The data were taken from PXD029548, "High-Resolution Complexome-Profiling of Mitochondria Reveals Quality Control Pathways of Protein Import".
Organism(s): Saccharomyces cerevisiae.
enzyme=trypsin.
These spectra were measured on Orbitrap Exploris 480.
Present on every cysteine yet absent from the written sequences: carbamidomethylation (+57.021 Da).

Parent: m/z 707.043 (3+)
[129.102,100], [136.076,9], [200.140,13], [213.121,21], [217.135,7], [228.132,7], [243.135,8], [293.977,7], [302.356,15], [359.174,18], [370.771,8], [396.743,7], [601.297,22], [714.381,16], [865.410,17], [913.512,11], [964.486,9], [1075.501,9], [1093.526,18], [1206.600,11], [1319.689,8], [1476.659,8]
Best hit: AKPFNIEIIEVDCSDIKK
How sure: high, 90%
Other possibilities: none
Formula: C94H155N23O30S
Calculated mass: 2118.1031 Da
Share of listed intensity explained: 72%
Backbone bonds with an ion: 6 of 17
Protein: Glycine dehydrogenase (decarboxylating), mitochondrial (GCV2, P49095)
Location: 247-264
Protein's organism: Saccharomyces cerevisiae
Neutral mass: 2118.107 Da
Fragment annotation: y7 865.41 | y8 964.49 | y9 1093.53 | y10 1206.60 | y11 1319.69 | b2 200.14 | b8 913.51 | y1-H2O 129.10 | y9-H2O 1075.50 | internal-PFN 359.17 | internal-PFNIE 601.30 | internal-PFNIEI 714.38